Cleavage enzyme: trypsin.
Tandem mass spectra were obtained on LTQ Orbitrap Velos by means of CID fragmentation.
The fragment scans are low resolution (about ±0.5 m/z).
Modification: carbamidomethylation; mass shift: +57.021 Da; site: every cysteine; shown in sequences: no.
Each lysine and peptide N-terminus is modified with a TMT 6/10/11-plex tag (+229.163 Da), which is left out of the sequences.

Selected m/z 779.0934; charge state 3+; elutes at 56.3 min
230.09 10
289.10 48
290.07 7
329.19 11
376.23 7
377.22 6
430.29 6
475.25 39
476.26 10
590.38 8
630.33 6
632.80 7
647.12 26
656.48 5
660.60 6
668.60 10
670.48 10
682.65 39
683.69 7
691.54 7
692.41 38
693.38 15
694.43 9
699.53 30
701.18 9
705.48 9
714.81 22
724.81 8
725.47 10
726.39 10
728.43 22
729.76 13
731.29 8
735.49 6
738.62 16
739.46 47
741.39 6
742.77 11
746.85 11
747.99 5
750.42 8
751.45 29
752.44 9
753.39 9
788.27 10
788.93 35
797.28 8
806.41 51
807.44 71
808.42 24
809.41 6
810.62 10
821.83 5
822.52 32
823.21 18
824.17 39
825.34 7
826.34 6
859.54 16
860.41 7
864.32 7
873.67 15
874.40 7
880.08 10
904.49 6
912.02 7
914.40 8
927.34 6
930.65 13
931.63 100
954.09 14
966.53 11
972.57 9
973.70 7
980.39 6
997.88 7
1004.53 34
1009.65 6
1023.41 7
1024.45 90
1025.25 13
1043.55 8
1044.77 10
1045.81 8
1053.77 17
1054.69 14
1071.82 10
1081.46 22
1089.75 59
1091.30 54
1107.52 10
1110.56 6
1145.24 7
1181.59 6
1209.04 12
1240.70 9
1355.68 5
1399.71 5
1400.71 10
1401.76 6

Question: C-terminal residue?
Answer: Arginine, written R.

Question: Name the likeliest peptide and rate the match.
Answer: VTFDDAGKALVAVDADGGR
Confidence in the match: very high, 99%

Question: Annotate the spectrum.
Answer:
ion	m/z
y3	289.10
b1	329.19
y5	475.25
y5 isotope	476.26
y6	590.38
b8 2+	647.12
b9 2+	682.65
b4	692.41
b4 isotope	693.38
y12 2+	701.18
y13 2+	729.76
b11 2+	788.93
b5	807.44
b5 isotope	808.42
y15 2+	822.52
b12 2+	824.17
y9	859.54
b13 2+	873.67
y16 2+	880.08
b15 2+	966.53
y10	972.57
y10 isotope	973.70
b16 2+	1024.45
y11	1043.55
b18 2+	1081.46
y12	1400.71
y12 isotope	1401.76

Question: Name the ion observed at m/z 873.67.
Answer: The peak at m/z 873.67 comes from b13 2+, that is, the first 13 residues (VTFDDAGKALVAV), charge 2+.

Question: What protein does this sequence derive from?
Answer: AAA+ ATPase domain-containing protein (PCAL00307_LOCUS14104, A0A7S3ZZQ6), residues 116 to 134; number of other genes with the same peptide: 1.

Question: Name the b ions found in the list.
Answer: b1, b4, b5, b8, b9, b11, b12, b13, b15, b16 and b18.